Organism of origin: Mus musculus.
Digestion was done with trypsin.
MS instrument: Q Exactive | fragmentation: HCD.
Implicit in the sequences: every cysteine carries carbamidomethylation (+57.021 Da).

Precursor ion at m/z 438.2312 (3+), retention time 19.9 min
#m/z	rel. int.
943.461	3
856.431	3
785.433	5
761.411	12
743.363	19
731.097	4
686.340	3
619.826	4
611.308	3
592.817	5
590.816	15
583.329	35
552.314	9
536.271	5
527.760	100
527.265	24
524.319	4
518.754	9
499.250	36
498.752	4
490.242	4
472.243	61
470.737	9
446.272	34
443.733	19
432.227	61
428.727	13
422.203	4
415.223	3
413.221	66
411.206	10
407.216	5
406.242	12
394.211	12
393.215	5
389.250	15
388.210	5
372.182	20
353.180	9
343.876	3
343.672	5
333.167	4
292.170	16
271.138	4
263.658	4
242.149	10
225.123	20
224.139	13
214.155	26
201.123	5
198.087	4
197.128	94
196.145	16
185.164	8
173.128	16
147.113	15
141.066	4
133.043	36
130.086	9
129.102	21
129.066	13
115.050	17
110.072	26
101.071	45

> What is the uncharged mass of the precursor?
M = (m/z − 1.00728) × 3 = 1311.672 Da.

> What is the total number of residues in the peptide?
10 residues.

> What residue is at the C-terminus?
K, that is, lysine.

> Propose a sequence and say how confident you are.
{"QLQSLCHGK[GG]K": 0.99}

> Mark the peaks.
* 147.113 = y1+
* 389.250 = y2+
* 446.272 = y3+
* 583.329 = y4+
* 292.170 = y4++
* 743.363 = y5+
* 372.182 = y5++
* 428.727 = y6++
* 472.243 = y7++
* 536.271 = y8++
* 592.817 = y9++
* 242.149 = b2+
* 129.102 = y1-H2O+
* 130.086 = y1-NH3+
* 527.265 = y8-H2O++
* 527.760 = y8-NH3++
* 224.139 = b2-H2O+
* 225.123 = b2-NH3+
* 353.180 = b3-NH3+
* 552.314 = b5-H2O+
* 101.071 = a1+
* 214.155 = a2+
* 432.227 = precursor-H2O+++
* 173.128 = int SL-CO
* 201.123 = int SL
* 110.072 = imm(H)
* 133.043 = imm(C(cam))

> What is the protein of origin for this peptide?
Interferon-induced very large GTPase 1 (Gvin1, Q80SU7), residues 835 to 844.

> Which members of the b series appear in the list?
b2.

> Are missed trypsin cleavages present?
No missed cleavages.